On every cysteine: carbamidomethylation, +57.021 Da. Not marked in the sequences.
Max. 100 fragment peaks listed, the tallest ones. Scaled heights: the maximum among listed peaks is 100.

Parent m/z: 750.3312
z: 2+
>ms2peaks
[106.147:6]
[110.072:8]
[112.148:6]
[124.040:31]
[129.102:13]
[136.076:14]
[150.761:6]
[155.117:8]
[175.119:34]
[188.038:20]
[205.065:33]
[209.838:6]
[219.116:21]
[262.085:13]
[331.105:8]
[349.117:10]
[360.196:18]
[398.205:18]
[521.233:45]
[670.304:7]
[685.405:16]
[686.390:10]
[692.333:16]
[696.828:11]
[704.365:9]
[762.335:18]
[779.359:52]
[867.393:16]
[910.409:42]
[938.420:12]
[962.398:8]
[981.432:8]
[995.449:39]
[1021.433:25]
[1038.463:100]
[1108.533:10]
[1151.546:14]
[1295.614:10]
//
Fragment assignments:
175.119	y1
205.065	b2
262.085	b3
331.105	b4-H2O
349.117	b4
398.205	b5-CH4SO
521.233	y5
692.333	y6
762.335	y7-NH3
779.359	y7
910.409	y8
962.398	b10-NH3
981.432	y9
1021.433	y10-NH3
1038.463	y10
1151.546	y11
1295.614	y13
Sequence: GM(+15.99)GSLGAMSK(+43.01)GSSDR (90%)
Modifications: oxidation on M2 and carbamylation on K10; Elemental formula: C56H98N20O24S2; Explained intensity: 61%; Backbone bonds with an ion: 10 of 14; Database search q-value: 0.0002; Protein: Inosine-5'-monophosphate dehydrogenase (guaB, A0A330EP11); Position in protein: 387-401; Species: Enterobacter cloacae

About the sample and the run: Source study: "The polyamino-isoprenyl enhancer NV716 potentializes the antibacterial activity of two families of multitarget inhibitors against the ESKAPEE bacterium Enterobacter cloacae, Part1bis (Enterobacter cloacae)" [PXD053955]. The material is from Enterobacter cloacae. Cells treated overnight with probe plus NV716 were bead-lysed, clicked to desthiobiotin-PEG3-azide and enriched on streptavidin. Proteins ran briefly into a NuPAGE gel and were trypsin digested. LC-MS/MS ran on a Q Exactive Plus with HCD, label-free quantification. Enzymatic digestion was performed using trypsin. Data acquired on Q Exactive Plus. Peaks come from MaxQuant's processed lists, in which most multiply charged fragments are given as 1+.